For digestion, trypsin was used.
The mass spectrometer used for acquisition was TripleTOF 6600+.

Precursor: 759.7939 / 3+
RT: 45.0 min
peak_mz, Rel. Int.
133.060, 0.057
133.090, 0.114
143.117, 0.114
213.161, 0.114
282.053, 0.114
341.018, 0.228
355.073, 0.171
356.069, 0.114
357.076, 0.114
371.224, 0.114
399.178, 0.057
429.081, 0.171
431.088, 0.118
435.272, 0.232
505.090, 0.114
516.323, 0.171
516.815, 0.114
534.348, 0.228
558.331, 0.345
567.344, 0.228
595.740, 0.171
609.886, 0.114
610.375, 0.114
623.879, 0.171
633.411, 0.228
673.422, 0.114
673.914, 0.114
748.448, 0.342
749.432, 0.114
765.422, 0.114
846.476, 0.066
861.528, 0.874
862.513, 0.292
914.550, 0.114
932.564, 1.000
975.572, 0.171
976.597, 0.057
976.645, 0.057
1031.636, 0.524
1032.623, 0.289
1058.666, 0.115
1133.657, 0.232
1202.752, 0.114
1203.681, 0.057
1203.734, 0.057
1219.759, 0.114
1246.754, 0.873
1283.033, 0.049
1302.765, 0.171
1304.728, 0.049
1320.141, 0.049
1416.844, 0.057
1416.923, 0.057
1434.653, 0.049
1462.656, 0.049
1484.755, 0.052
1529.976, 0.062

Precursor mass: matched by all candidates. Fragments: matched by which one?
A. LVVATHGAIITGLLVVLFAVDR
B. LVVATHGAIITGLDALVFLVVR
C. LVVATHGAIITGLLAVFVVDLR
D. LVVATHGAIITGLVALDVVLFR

LVVATHGAIITGLVALDVVLFR, choice D.

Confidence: high, 95%
Assignments: 213.161 -> b2; 435.272 -> y3; 516.323 -> y9^2+; 534.348 -> y4; 558.331 -> b12-18^2+; 567.344 -> b12^2+; 623.879 -> b13^2+; 633.411 -> y5; 673.422 -> b14^2+; 748.448 -> y6; 749.432 -> b8; 861.528 -> y7; 862.513 -> b9; 914.550 -> y8-18; 932.564 -> y8; 1031.636 -> y9; 1133.657 -> b12; 1246.754 -> b13; 1302.765 -> y12; 1416.844 -> b15